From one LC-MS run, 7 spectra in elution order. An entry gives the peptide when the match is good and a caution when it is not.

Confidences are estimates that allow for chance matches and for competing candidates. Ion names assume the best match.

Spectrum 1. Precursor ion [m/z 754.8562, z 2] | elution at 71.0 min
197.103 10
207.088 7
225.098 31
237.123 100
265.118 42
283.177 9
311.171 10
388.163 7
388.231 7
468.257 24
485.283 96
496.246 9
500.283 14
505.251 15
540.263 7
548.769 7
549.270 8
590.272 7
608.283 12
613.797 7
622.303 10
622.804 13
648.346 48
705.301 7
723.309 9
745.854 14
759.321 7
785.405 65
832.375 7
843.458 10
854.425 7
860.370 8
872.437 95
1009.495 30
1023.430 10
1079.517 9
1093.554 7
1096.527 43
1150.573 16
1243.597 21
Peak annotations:
* 388.231 = y4
* 485.283 = y5
* 648.346 = y6
* 785.405 = y7
* 872.437 = y8
* 1009.495 = y9
* 505.251 = y9++
* 1096.527 = y10
* 548.769 = y10++
* 1243.597 = y11
* 622.303 = y11++
* 265.118 = b2
* 723.309 = b6
* 860.370 = b7
* 1023.430 = b8
* 468.257 = y5-NH3
* 854.425 = y8-H2O
* 496.246 = y9-H2O++
* 705.301 = b6-H2O
* 237.123 = a2
* 832.375 = a7
* 197.103 = int(SH-CO)
* 207.088 = int(SH-H2O)
* 225.098 = int(SH)
* 311.171 = int(PGGV)
* 388.163 = int(SHY)
* 549.270 = y10++ M+1
* 622.804 = y11++ M+1
Putative peptide: TYFSHSHYPGGVR with an M+1 precursor
Conf.: firm, 99%
Species: Chlorobaculum tepidum
Observed mass: 1507.698 Da (M+1 peak)
Order taken from the database: T1-Y2, G10-R13

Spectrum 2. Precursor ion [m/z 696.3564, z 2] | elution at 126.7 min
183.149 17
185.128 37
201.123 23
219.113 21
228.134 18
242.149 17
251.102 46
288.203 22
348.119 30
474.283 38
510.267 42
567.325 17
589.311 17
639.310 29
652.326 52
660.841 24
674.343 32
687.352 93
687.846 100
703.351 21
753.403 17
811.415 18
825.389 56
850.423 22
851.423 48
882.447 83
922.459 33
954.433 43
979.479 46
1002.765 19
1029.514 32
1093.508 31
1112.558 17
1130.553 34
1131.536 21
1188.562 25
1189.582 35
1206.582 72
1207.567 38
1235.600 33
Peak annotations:
* 510.267 = y4
* 639.310 = y5
* 825.389 = y6
* 954.433 = y7
* 660.841 = y10++
* 567.325 = b5
* 753.403 = b6
* 882.447 = b7
* 1029.514 = b8
* 1130.553 = b9
* 1093.508 = y8-NH3
* 1206.582 = y9-NH3
* 652.326 = y10-NH3++
* 1112.558 = b9-H2O
* 687.352 = p-H2O++
* 687.846 = p-NH3++
* 811.415 = int(PLREWE)
Putative peptide: APLREWEFTSR
Conf.: firm, 99%
Species: Chlorobaculum tepidum
Observed mass: 1390.698 Da
Order taken from the database: P2-R4, S10-R11

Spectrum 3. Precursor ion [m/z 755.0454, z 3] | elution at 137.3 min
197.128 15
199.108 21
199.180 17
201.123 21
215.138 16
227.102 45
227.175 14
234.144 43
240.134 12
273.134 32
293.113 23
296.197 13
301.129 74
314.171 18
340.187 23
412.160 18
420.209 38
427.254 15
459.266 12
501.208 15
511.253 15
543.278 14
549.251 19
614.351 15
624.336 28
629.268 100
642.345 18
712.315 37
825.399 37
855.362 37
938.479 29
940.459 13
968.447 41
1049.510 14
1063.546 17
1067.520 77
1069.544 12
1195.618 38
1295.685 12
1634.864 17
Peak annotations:
* 234.144 = y2
* 420.209 = y4
* 549.251 = y5
* 712.315 = y6
* 825.399 = y7
* 938.479 = y8
* 301.129 = b2
* 501.208 = b4
* 629.268 = b5
* 855.362 = b7
* 968.447 = b8
* 1067.520 = b9
* 1195.618 = b10
* 412.160 = b3-H2O
* 1049.510 = b9-H2O
* 273.134 = a2
* 940.459 = a8
* 199.108 = int(PE-CO)
* 199.180 = int(IL-CO)
* 227.102 = int(PE)
* 227.175 = int(IL)
* 293.113 = int(YE)
* 340.187 = int(PEL)
Putative peptide: HYEAQPELVKEILYEGESK with an M+1 precursor
Conf.: firm, 99%
Species: Chlorobaculum tepidum
Observed mass: 2262.114 Da (M+1 peak)
Order taken from the database: H1-Y2, E3-A4, P6-E7, G16-E17, S18-K19

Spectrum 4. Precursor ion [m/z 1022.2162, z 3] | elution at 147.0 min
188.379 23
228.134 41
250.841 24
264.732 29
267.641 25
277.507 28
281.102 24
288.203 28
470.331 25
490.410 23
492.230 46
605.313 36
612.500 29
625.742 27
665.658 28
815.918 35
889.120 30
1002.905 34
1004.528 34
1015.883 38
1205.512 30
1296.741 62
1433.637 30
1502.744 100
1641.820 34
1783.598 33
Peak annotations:
* 1502.744 = y13
* 815.918 = y14++
* 228.134 = b2
* 1296.741 = b13
* 1015.883 = p-H2O+++
Putative peptide: INIYAARPGAIVGHKGEEINNLSQELTR with an M+1 precursor
Conf.: tentative, 60%
Observed mass: 3063.627 Da (M+1 peak)

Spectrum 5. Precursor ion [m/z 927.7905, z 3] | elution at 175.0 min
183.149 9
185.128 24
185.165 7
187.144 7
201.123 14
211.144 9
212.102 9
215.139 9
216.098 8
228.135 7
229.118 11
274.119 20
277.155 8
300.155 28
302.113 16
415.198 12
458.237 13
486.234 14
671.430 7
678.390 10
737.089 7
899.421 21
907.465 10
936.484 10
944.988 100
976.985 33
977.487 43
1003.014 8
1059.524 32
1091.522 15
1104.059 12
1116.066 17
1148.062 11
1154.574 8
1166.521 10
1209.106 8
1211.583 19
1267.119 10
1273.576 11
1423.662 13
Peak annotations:
* 976.985 = y15++
* 1091.522 = y18++
* 1148.062 = y19++
* 185.128 = b2
* 300.155 = b3
* 486.234 = b4
* 1211.583 = y9-CH4SO
* 1423.662 = y11-CH4SO
* 944.988 = y15-CH4SO++
* 1059.524 = y18-CH4SO++
* 1116.066 = y19-CH4SO++
* 458.237 = a4
* 977.487 = y15++ M+1
Putative peptide: AIDWLGGDPLVRPDWYELM(+15.99)QYAR with an M+1 precursor
Conf.: tentative, 55%
Observed mass: 2780.350 Da (M+1 peak)

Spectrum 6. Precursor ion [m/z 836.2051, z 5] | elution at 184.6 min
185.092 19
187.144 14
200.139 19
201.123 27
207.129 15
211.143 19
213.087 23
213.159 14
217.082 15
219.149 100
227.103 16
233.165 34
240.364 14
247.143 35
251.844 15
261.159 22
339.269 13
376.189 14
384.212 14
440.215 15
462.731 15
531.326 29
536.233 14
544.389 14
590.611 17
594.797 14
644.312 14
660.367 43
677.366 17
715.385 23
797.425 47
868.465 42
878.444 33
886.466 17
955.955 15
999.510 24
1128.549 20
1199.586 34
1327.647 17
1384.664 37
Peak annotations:
* 531.326 = y5
* 660.367 = y6
* 797.425 = y7
* 868.465 = y8
* 999.510 = y9
* 1128.549 = y10
* 1199.586 = y11
* 1327.647 = y13
* 1384.664 = y14
* 247.143 = b2
* 219.149 = a2
* 185.092 = int(DP-CO)
* 201.123 = int(VT)
* 213.087 = int(DP)
* 217.082 = int(TD)
Putative peptide: FVTTDPVSAHELHLLQQFFAAEM(+15.99)YGGAAEMAHELGVSR with an M+1 precursor
Conf.: fair, 80%
Observed mass: 4175.989 Da (M+1 peak)

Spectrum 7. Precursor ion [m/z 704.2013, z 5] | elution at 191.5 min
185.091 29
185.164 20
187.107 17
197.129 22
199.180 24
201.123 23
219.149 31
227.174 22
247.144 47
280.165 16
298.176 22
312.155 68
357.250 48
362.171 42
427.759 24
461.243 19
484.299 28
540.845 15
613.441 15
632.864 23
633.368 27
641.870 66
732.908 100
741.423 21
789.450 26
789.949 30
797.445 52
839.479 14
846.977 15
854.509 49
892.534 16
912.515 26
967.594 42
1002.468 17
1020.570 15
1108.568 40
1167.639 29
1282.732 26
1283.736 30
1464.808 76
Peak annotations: -
Putative peptide: no peptide assigned
Observed mass: 3515.970 Da

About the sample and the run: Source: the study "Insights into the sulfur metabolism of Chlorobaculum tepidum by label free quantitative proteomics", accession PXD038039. Source organism: Chlorobaculum tepidum TLS. Experimental condition: material: whole cell lysate; time: 20 hours post incubation. The sample was digested using trypsin. MS/MS fragmentation: HCD.